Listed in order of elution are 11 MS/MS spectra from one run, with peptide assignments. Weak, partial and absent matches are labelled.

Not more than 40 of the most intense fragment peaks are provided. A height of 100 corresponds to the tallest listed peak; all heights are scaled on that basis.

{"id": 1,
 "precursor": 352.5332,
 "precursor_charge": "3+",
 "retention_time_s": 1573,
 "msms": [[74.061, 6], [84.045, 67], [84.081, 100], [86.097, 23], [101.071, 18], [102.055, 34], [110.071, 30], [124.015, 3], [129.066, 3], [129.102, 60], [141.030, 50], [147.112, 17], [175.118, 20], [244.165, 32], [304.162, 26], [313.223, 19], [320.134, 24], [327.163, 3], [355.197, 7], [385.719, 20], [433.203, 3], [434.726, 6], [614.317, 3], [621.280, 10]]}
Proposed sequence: KALEGGQQPK
How sure: 0.90
Peak assignments: 147.112: y1 +K, 74.061: y1(2+), 244.165: y2 +P, 614.317: y6, 313.223: b3 +KAL, 129.102: y1-H2O, 355.197: y3-NH3, 84.045: imm(E-H2O), 84.081: imm(K-NH3), 86.097: imm(L/I), 101.071: imm(Q), 102.055: imm(E)

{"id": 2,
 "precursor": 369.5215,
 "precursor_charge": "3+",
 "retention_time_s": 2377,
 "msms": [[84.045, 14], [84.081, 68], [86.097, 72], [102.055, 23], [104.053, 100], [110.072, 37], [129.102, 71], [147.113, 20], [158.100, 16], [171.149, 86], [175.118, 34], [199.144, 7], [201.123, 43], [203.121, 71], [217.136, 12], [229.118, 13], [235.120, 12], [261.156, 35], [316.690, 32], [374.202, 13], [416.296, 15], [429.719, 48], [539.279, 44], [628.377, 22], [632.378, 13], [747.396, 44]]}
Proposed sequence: MDLDDTIKR
How sure: 0.98
Peak assignments: 175.118: y1 +R, 416.296: y3 +IK, 316.690: y5(2+) +DT, 747.396: y6 +D, 374.202: y6(2+), 84.081: imm(K-NH3), 86.097: imm(L/I), 104.053: imm(M)

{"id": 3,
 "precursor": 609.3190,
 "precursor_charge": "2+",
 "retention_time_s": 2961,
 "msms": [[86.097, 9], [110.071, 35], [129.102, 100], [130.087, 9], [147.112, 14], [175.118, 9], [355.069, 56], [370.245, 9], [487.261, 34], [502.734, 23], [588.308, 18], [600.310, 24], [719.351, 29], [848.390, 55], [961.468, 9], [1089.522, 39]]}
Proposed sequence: KGAIEMTPGASR
How sure: 0.99
Peak assignments: 175.118: y1 +R, 487.261: y5, 588.308: y6 +T, 719.351: y7 +M, 848.390: y8 +E, 961.468: y9 +I, 1089.522: y11 +GA, 370.245: b4, 600.310: p-H2O(2+), 86.097: imm(L/I)

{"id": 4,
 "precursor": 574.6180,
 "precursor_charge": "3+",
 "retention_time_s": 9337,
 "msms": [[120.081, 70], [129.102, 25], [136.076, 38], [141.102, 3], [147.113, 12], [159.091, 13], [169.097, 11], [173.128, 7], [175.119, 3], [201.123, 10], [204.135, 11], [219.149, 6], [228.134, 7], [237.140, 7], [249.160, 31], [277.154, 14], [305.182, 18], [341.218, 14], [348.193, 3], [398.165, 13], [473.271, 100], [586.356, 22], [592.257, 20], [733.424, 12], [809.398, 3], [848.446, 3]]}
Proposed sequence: LYAEDPANDFLPATGK
How sure: 0.99
Peak assignments: 147.113: y1 +K, 204.135: y2 +G, 305.182: y3 +T, 473.271: y5 +PA, 237.140: y5(2+), 586.356: y6 +L, 733.424: y7 +F, 848.446: y8 +D, 277.154: b2 +LY, 348.193: b3 +A, 592.257: b5 +ED, 129.102: y1-H2O, 228.134: y5-H2O(2+), 249.160: a2, 141.102: PA-CO internal, 169.097: PA internal, 398.165: DPAN internal, 120.081: imm(F), 136.076: imm(Y)

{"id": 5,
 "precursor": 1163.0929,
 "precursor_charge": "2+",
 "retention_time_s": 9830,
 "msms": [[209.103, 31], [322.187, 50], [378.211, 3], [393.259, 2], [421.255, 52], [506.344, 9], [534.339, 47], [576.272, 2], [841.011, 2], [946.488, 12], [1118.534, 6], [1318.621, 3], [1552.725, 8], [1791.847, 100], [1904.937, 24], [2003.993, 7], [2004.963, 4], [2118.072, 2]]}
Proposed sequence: AHLVLPAASFAEGDGTLVSQEGR
How sure: 0.90
Peak assignments: 576.272: y5, 946.488: y9, 1118.534: y11 +GD, 1318.621: y13 +AE, 1552.725: y15 +SF, 1791.847: y18 +PAA, 1904.937: y19 +L, 2003.993: y20 +V, 209.103: b2 +AH, 322.187: b3 +L, 421.255: b4 +V, 534.339: b5 +L, 393.259: a4, 506.344: a5

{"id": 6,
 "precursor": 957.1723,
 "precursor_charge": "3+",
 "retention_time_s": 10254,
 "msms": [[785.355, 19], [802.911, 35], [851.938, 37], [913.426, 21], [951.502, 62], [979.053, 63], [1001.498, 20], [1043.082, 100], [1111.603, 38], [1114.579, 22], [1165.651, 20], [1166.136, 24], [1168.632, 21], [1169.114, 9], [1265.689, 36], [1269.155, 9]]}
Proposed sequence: GYIAENHGAPLRLPDLGPIGSNGLANPR
How sure: 0.35
Lower-ranked matches: GYIAENHGAPLRIPDLGPIGSNGLANPR (0.10); GYIAENHGAPLRIPDLGPLGSNGLANPR (0.05); GYLAENHGAPLRLPDLGPIGSNGLANPR (0.05)
Peak assignments, taking the likeliest candidate: 1265.689: y13, 979.053: y19(2+), 1043.082: y21(2+) +GA, 1111.603: y22(2+) +H, 1168.632: y23(2+) +N, 785.355: b7, 913.426: b9 +GA, 802.911: b15(2+), 951.502: p-NH3(3+)

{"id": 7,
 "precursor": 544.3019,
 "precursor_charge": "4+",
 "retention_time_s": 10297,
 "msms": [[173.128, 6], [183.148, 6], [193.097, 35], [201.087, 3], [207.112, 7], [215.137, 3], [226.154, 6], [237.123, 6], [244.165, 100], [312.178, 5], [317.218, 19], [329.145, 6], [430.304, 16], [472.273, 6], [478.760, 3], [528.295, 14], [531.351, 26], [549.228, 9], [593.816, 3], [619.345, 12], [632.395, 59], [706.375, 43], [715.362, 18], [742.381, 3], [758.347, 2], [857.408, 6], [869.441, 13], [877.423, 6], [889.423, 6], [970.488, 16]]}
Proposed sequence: VKESDRIQVMADGLTTLGIK
How sure: 0.90
Peak assignments: 317.218: y3 +GIK, 430.304: y4 +L, 531.351: y5 +T, 632.395: y6 +T, 715.362: b6, 478.760: b8(2+) +IQ, 528.295: b9(2+) +V, 593.816: b10(2+) +M

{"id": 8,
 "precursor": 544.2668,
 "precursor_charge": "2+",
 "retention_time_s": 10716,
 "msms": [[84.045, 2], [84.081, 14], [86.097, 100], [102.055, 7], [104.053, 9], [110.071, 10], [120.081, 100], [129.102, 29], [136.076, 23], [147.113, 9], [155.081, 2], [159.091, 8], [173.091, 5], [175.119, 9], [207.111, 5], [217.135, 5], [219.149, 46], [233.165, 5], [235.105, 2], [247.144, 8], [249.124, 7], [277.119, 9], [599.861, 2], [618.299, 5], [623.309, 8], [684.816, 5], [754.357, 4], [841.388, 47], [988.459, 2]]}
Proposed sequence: VFSMSDVFR
How sure: 0.99
Peak assignments: 175.119: y1 +R, 623.309: y5, 754.357: y6 +M, 841.388: y7 +S, 988.459: y8 +F, 247.144: b2 +VF, 219.149: a2, 104.053: imm(M), 120.081: imm(F)

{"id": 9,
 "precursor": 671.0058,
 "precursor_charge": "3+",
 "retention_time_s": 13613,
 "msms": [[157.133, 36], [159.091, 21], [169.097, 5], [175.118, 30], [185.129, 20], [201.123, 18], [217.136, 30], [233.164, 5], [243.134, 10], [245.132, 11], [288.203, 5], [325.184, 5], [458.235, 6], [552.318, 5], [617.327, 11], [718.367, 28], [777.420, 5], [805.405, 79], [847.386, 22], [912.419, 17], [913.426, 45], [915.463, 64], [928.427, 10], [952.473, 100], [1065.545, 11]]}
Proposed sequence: MLAESISDVIFSTDNQLK
How sure: 0.90
Peak assignments: 617.327: y5, 718.367: y6 +T, 805.405: y7 +S, 952.473: y8 +F, 245.132: b2 +ML, 847.386: b8, 217.136: a2, 157.133: LA-CO internal, 185.129: LA internal, 201.123: SI internal

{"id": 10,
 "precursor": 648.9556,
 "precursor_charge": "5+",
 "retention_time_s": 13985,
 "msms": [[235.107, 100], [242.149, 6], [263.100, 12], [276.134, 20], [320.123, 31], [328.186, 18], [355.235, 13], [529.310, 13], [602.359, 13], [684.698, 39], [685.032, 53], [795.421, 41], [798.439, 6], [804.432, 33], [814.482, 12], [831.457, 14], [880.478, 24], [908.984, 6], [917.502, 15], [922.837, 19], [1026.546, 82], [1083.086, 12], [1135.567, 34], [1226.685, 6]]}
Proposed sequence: IVDFGAFVNILPGKDGLVHISMLSDARVEK
How sure: 0.90
Peak assignments: 602.359: y5, 917.502: y8 +LSD, 1135.567: y10 +SM, 1026.546: y19(2+), 684.698: y19(3+), 1083.086: y20(2+) +L, 922.837: y26(3+), 328.186: b3 +IVD, 880.478: b25(3+), 235.107: DF-CO internal, 263.100: DF internal, 276.134: FGA internal, 320.123: DFG internal, 685.032: y19(3+) 13C

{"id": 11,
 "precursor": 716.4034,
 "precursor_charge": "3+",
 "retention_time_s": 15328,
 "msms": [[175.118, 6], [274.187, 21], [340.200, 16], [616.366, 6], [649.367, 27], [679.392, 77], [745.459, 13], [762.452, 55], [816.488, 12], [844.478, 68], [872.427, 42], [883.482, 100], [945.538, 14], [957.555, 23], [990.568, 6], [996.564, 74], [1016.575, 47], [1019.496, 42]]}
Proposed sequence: VEHVLALLDAEIDLLQVEK
How sure: 0.90
Peak assignments: 616.366: y5, 844.478: y7 +DL, 957.555: y8 +I, 649.367: b6, 762.452: b7 +L, 990.568: b9 +LD

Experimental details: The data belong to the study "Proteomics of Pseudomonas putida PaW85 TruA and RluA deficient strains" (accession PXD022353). Organism of origin: Pseudomonas putida KT2440. Conditions of this sample: strain: PaW85 (KT2440 isogenic); material: whole cells; genotype: truA deletion; medium: M9 glucose + casamino acids; time: mid-log phase. Proteins were proteolysed with trypsin. Instrument for these spectra: LTQ Orbitrap XL.